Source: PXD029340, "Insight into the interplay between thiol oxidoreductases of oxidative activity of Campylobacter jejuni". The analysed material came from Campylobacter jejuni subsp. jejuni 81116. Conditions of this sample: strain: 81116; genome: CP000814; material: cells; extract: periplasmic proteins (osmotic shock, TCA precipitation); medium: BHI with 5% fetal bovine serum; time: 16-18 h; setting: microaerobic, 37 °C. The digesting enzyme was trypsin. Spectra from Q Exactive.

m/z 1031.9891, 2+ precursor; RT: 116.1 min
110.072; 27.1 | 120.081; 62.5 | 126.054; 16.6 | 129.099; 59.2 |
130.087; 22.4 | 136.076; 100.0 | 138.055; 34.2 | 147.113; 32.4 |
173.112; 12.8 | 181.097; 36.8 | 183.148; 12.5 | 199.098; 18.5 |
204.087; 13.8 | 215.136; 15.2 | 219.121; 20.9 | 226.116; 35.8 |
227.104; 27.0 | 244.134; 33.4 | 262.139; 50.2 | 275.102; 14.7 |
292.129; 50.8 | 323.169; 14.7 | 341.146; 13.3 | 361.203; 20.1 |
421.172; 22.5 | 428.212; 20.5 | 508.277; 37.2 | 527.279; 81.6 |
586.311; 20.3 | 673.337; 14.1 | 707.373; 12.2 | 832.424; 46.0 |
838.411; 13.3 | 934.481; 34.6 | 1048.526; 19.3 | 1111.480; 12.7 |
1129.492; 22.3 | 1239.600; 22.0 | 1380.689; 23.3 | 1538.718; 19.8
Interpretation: YQEFDGFKNPESIFVDK
Certainty: 99%
Modified residues: none
Formula: C96H135N21O30
Intensity explained: 46%
Backbone bonds with an ion: 8 of 16
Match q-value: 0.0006
Residues whose order the peaks leave open: Y1-Q2, F4-K8, P10-I13
Ion assignments:
120.081: immonium F
130.087: y1-NH3
136.076: immonium Y
147.113: y1
227.104: internal PE
262.139: y2
275.102: b2-NH3
292.129: b2
341.146: internal NPE
361.203: y3
421.172: b3
508.277: y4
934.481: y8
1048.526: y9
1111.480: b9-H2O
1129.492: b9